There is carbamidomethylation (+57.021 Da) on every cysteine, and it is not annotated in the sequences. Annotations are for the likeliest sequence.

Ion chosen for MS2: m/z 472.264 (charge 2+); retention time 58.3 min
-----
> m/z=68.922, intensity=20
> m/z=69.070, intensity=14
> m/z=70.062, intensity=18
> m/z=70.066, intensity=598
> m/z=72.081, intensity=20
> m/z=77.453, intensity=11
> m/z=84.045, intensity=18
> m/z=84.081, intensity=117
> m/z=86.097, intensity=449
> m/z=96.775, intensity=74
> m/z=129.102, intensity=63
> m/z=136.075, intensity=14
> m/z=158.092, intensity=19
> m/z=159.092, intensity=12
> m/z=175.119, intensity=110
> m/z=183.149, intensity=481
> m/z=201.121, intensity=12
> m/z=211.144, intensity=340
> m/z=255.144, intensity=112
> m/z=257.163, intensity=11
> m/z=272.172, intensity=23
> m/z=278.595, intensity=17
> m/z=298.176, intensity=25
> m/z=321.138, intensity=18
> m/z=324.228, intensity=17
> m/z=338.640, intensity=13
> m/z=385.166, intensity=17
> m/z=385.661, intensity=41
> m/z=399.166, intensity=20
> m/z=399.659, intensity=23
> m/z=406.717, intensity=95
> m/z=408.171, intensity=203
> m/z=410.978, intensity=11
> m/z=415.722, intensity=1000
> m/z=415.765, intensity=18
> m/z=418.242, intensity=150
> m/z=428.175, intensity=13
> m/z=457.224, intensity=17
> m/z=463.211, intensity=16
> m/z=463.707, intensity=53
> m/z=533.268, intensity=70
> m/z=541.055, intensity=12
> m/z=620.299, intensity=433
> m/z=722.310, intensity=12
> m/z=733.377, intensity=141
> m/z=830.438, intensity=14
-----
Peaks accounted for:
y1+ +R	175.119
y4+ +GSV	418.242
y5+ +D	533.268
y6+ +S	620.299
y7+ +L	733.377
y8+ +P	830.438
y8++	415.722
b2+ +IP	211.144
b3+ +L	324.228
y1-NH3+	158.092
y2-NH3+	257.163
y8-H2O++	406.717
a2+	183.149
LS internal	201.121
PLS internal	298.176
imm P	70.066
imm V	72.081
imm L/I	86.097
Top candidate: IPLSDGSVR [secure]
Calculated mass: 942.5134 Da; Intensity explained: 80%; Cleavages seen: 6 of 8; From protein: Aldose 1-epimerase (galM, P0A9C3); Location: 42-50; Taxon: Escherichia coli; Order taken from the database: G6-V8

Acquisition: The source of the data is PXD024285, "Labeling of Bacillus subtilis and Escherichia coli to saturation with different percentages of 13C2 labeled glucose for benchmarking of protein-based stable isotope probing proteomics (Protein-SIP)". Species in the dataset: Escherichia coli and Bacillus subtilis subsp. subtilis 6051-HGW. Experimental condition: strain: K12; material: cells; medium: M9 minimal medium with glucose; treatment: glucose-2-13C labeling; dose: 0% 13C2 glucose (natural abundance). Enzymatic digestion was performed using trypsin. Instrument: Q Exactive Plus (fragmentation by HCD).